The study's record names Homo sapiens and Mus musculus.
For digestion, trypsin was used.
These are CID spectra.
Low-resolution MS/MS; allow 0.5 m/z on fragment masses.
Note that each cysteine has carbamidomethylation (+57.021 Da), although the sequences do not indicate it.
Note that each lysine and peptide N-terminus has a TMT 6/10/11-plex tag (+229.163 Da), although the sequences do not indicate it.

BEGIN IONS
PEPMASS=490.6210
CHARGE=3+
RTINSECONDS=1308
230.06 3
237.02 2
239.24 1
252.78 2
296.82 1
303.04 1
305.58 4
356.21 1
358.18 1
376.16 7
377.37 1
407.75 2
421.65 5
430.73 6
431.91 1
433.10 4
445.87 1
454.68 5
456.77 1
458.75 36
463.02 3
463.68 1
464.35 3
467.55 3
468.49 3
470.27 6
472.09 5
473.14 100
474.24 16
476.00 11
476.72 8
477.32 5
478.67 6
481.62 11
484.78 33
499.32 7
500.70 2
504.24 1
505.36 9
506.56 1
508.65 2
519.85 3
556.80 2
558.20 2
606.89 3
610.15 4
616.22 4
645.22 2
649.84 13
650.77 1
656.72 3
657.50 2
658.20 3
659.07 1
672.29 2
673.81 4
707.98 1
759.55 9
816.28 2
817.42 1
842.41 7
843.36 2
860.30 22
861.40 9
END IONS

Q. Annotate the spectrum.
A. 473.14 [y2], 484.78 [precursor-H2O+++], 860.30 [b6], 474.24 [y2 isotope], 861.40 [b6 isotope], 499.32 [b7++], 376.16 [y1], 430.73 [b6++], 610.15 [y3], 558.20 [b3], 556.80 [y8++], 645.22 [b4]

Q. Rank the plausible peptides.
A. QLSSNTHPK
Confidence: 0.99
Other candidates: none found

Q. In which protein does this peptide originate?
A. Adenylate cyclase type 9 (Adcy9, P51830, Mus musculus), residues 36 to 44.